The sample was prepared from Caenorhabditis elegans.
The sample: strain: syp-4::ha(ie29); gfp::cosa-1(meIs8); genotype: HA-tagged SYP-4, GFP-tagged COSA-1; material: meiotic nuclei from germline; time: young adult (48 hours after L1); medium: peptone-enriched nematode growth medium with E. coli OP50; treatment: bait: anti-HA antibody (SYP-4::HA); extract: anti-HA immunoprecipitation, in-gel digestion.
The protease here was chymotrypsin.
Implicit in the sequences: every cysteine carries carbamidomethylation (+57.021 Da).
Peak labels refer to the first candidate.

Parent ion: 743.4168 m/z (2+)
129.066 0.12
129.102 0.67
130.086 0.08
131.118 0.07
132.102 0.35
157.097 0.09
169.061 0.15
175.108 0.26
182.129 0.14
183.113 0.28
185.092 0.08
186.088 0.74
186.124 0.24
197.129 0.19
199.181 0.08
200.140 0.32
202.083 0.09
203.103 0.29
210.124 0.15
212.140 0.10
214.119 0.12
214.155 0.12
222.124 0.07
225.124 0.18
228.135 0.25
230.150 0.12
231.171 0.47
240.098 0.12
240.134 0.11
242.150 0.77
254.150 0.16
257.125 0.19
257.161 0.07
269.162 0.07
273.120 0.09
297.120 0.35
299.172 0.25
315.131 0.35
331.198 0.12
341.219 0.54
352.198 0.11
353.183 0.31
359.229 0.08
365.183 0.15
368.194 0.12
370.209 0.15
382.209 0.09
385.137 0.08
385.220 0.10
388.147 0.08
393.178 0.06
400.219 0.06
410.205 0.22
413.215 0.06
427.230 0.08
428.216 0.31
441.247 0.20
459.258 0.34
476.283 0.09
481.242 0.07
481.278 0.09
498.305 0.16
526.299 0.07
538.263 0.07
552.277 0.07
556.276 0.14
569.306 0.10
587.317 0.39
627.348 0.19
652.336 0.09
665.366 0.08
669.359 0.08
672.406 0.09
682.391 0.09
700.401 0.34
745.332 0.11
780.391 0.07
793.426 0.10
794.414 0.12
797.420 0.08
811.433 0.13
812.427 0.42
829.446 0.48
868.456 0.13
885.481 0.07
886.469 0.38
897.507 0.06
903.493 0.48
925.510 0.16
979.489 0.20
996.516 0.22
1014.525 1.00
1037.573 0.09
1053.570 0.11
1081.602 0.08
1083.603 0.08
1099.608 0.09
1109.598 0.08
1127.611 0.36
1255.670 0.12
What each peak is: y1 132.102, y2 231.171, y3 359.229, b2 203.103, b3 331.198, b4 459.258, b5 587.317, b6 700.401, b7 829.446, b8 886.469, b9 1014.525, b10 1127.611, b11 1255.670, y3-18 341.219, b2-18 185.092, b4-18 441.247, b5-18 569.306, b6-18 682.391, b7-18 811.433, b8-18 868.456, b9-18 996.516, b10-18 1109.598, b12-17^2 669.359, a2 175.108, a6 672.406, a10 1099.608, internal EGQ-18 297.120, internal GQI 299.172, internal EGQ 315.131, internal QQL 370.209, internal KQQ 385.220, internal GQIQ 427.230, internal QLEG 428.216, internal KQQL 498.305
Match: TTKQQLEGQIQVL [high, 99%]
Formula: C64H112N18O22
Explained intensity: 45%
Precursor neutral mass: 1484.819 Da